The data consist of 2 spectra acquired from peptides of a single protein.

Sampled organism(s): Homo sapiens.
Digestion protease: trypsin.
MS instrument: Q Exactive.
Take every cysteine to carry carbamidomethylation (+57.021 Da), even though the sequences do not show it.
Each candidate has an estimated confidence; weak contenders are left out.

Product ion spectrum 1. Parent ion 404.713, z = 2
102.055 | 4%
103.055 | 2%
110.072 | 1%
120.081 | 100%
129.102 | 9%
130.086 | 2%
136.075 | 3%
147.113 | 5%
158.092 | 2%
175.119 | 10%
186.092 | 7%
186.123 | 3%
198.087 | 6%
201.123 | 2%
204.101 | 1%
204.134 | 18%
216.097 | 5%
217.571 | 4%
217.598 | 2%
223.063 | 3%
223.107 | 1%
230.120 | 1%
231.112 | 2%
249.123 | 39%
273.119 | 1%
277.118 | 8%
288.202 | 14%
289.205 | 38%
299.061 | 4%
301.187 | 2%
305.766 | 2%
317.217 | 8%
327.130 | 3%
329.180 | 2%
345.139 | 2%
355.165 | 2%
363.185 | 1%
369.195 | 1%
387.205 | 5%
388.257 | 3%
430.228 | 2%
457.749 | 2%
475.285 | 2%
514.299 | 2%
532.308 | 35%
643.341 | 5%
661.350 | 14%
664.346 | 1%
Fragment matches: 102.055: imm(E) | 120.081: imm(F) | 129.102: y1-H2O | 130.086: y1-NH3 | 147.113: y1 | 186.123: y2-H2O | 198.087: int(GSA-H2O) | 204.134: y2 | 216.097: int(GSA) | 249.123: a2 | 277.118: b2 | 317.217: y3 | 329.180: int(GSAL) | 345.139: int(EGSA) | 388.257: y4 | 475.285: y5 | 514.299: y6-H2O | 532.308: y6 | 643.341: y7-H2O | 661.350: y7
Leading candidate: FEGSALGK (confident)

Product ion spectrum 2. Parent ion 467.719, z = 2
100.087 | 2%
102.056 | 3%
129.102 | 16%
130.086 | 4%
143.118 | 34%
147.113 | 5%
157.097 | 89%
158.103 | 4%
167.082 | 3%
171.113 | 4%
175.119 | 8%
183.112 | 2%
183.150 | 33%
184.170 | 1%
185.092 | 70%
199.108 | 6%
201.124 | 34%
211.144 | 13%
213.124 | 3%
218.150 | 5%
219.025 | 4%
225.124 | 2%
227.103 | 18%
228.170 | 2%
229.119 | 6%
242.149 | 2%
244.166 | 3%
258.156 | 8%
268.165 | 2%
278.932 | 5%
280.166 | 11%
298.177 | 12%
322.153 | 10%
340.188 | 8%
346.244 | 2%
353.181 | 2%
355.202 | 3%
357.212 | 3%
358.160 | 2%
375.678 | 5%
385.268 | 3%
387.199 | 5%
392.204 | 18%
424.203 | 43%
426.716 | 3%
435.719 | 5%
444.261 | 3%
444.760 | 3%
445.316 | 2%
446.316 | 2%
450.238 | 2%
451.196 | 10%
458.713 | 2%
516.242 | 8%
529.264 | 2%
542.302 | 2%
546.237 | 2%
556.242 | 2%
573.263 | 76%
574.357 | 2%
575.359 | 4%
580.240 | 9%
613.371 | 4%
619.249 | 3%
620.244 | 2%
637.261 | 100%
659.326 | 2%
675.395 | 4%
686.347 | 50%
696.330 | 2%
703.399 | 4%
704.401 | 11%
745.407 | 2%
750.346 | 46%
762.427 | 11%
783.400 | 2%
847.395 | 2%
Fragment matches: 102.056: imm(E) | 143.118: int(LG-CO) | 157.097: a2 | 158.103: a2 M+1 | 167.082: b2-H2O | 171.113: int(LG) | 175.119: y1 | 183.150: int(PL-CO) | 185.092: b2 | 211.144: int(PL) | 258.156: y2-CH4SO | 268.165: int(PLG) | 280.166: b3-H2O | 298.177: b3 | 322.153: y2 | 375.678: y6(2+) | 387.199: y3-CH4SO | 392.204: y7-CH4SO(2+) | 424.203: y7(2+) | 435.719: parent-CH4SO(2+) | 451.196: y3 | 458.713: parent-H2O(2+) | 516.242: y4-CH4SO | 573.263: y5-CH4SO | 580.240: y4 | 619.249: y5-H2O | 637.261: y5 | 686.347: y6-CH4SO | 750.346: y6 | 783.400: y7-CH4SO | 847.395: y7
Leading candidate: SPLGEEM(ox)R (confident)

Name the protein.
Apolipoprotein A-I (APOA1, P02647).

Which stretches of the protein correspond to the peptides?
FEGSALGK (57-64), SPLGEEMR (166-173).

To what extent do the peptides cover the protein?
The covered part amounts to 16 of 267 residues (6%).